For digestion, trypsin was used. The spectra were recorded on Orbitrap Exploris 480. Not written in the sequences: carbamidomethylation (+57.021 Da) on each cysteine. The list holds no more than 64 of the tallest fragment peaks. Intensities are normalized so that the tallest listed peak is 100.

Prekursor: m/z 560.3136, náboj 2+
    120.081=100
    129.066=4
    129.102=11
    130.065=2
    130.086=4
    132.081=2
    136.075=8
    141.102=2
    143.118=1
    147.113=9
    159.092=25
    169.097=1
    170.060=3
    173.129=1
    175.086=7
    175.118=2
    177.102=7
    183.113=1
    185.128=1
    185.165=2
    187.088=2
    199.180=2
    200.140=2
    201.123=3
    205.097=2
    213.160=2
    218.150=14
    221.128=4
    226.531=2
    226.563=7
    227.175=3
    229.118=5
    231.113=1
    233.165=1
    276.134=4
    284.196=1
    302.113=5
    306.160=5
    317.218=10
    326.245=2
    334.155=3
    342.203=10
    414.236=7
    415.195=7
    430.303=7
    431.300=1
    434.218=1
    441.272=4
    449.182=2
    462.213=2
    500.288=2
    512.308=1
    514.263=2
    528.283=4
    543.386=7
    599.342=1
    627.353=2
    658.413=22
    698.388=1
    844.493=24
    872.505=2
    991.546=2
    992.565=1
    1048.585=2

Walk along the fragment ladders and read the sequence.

The neutral mass is 1118.613 Da for the 2+ precursor at m/z 560.3136.

In the y series, reading runs from the C-terminus and begins at water plus a proton (19.018):
y1 147.113: +128.095 = K
y2 218.150: +71.037 = A
y3 317.218: +99.068 = V
y4 430.303: +113.085 = L/I
y5 543.386: +113.083 = L/I
y6 658.413: +115.027 = D
y7 844.493: +186.080 = W
y9 1048.585: +204.092 = a mass that would fit F + G
From the end of the y ladder to the whole peptide (MH+): 71.03 = A

The b ions, taken from the N-terminus, build up from a proton (1.007):
b? 129.066: +128.059 = a mass that would fit Q, or A + G
b? 276.134: +147.068 = F
b? 462.213: +186.079 = W

The complement of y 1048.585 lies 57.02 from b 129.066: G

AGFWDILVAK matches; calculated mass 1118.612 Da. Caveat: nothing in these steps tells L from I.

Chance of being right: 0.99
Fragment ions:
immonium F 120.081
b2 129.066
y1-H2O 129.102
y1-NH3 130.086
y1 147.113
immonium W 159.092
GF-CO internal 177.102
LV-CO internal 185.165
IL-CO internal 199.180
y2-H2O 200.140
y2-NH3 201.123
GF internal 205.097
LV internal 213.160
y2 218.150
IL internal 227.175
DI internal 229.118
b3 276.134
LVA internal 284.196
WD internal 302.113
FW-CO internal 306.160
y3 317.218
ILV internal 326.245
FW internal 334.155
DIL internal 342.203
y7-NH3²⁺ 414.236
WDI internal 415.195
y4 430.303
a4 434.218
DILV internal 441.272
FWD internal 449.182
b4 462.213
WDIL internal 528.283
y5 543.386
y6 658.413
y7 844.493
y9 1048.585